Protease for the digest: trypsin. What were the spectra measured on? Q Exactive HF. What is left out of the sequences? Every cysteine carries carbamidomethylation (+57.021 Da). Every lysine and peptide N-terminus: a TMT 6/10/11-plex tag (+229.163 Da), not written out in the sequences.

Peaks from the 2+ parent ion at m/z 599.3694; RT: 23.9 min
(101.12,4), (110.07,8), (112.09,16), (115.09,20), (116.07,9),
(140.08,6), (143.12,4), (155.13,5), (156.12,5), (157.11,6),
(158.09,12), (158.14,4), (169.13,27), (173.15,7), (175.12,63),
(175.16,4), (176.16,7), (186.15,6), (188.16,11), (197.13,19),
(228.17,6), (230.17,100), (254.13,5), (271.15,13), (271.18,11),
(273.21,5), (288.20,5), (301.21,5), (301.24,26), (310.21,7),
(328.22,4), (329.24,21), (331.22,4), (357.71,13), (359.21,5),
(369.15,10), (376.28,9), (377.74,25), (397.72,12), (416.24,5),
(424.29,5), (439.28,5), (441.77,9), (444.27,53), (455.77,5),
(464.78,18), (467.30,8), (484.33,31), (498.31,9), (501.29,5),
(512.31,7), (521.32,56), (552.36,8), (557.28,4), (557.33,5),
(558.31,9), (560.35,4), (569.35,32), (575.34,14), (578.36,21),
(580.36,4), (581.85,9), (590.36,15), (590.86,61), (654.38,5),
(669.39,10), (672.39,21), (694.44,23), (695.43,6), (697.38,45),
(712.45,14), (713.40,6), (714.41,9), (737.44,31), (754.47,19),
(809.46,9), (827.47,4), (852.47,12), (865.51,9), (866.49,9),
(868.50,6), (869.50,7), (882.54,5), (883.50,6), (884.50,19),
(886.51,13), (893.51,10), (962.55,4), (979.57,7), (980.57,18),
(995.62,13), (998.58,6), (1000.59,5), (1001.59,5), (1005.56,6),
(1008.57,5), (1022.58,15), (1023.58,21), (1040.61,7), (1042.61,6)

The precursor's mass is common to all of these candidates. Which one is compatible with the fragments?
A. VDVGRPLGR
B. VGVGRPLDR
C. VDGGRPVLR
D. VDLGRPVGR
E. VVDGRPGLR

Answer: C
b and y ions matched in the spectrum: 7 for A, 5 for B, 14 for C, 7 for D and 6 for E.

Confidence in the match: confident
Peak identities: 112.09 imm R-NH3, 157.11 y1-H2O, 158.09 y1-NH3, 175.12 y1, 230.17 cleaved tag, 271.15 int. GGR, 271.18 y2-NH3, 288.20 y2, 301.24 a1, 310.21 int. PVL, 329.24 b1, 357.71 b5^2+, 377.74 y7^2+, 397.72 b6-NH3^2+, 444.27 b2, 455.77 b7^2+, 467.30 y4-NH3, 484.33 y4, 501.29 b3, 512.31 b8^2+, 558.31 b4, 590.36 p-H2O^2+, 590.86 p-NH3^2+, 697.38 b5-NH3, 714.41 b5, 737.44 y7-NH3, 754.47 y7, 852.47 y8-NH3, 869.50 y8, 893.51 b7-NH3